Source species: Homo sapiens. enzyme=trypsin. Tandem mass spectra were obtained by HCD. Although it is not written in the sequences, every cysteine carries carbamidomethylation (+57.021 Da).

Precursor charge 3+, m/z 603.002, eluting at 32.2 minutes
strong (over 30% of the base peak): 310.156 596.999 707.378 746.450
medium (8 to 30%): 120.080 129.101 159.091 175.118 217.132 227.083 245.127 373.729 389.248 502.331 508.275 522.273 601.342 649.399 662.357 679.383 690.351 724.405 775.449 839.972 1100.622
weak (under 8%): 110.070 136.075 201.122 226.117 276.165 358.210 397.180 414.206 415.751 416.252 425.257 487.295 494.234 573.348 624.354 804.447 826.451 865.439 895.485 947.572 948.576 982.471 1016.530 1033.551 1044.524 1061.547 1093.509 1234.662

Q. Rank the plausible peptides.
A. QERPPVK[+226.0776]PFILTR
Match confidence: 90%

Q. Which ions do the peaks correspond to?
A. 746.450 [y6] | 707.378 [b6] | 596.999 [precursor-H2O^3+] | 690.351 [b6-NH3] | 649.399 [y5] | 502.331 [y4] | 175.118 [y1] | 522.273 [b7-H2O^2+] | 389.248 [y3] | 679.383 [a6] | 775.449 [y11^2+] | 120.080 [imm(F)] | 373.729 [y6^2+] | 1100.622 [y7] | 245.127 [internal-PF] | 217.132 [internal-PF-CO] | 839.972 [y12^2+] | 1061.547 [b7] | 397.180 [b3-NH3] | 1044.524 [b7-NH3] | 414.206 [b3] | 358.210 [internal-PFI] | 276.165 [y2] | 1033.551 [a7] | 494.234 [b4-NH3]